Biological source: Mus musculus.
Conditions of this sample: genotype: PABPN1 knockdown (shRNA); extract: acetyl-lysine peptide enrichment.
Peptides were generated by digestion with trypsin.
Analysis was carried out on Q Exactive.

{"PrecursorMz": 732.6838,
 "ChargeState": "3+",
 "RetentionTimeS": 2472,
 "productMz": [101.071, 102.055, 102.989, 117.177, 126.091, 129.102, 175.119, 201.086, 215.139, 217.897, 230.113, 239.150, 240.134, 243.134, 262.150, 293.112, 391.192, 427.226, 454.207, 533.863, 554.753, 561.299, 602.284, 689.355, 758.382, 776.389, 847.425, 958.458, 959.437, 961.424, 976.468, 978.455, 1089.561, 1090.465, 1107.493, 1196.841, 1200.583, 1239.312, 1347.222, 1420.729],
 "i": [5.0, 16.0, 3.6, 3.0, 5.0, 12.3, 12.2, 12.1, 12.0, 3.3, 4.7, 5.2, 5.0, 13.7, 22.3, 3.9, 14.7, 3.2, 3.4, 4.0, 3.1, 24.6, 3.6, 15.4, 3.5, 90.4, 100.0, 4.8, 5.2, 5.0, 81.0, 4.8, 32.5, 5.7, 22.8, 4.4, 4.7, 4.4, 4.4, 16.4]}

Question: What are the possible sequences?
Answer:
* QKYEETQAELEASQK[Acetyl]ESR, 99%

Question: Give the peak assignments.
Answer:
a1: 101.071
immonium E: 102.055
immonium K(ac)-NH3: 126.091
y1: 175.119
int(AE): 201.086
int(EL-CO): 215.139
int(TQ): 230.113
b2-H2O: 239.150
b2-NH3: 240.134
int(EL): 243.134
y2: 262.150
int(YE): 293.112
y3: 391.192
b7²⁺: 454.207
y4: 561.299
b10-NH3²⁺: 602.284
y5: 689.355
y6-H2O: 758.382
y6: 776.389
y7: 847.425
y8-H2O: 958.458
y8-NH3: 959.437
b8-NH3: 961.424
y8: 976.468
b8: 978.455
y9: 1089.561
b9-NH3: 1090.465
b9: 1107.493
y10-H2O: 1200.583

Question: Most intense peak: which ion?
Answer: Peak at m/z 847.425, assigned y7: the last 7 residues (ASQKESR), charge 1+.

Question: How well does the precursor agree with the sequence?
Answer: m/z (calc) = 732.6853; error = -2.1 ppm.

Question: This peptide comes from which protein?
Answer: Myosin-4 (Myh4, Q5SX39), residues 1462 to 1479.

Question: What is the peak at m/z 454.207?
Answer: The ion b7²⁺ gives the peak at m/z 454.207; it corresponds to the first 7 residues (QKYEETQ), charge 2+.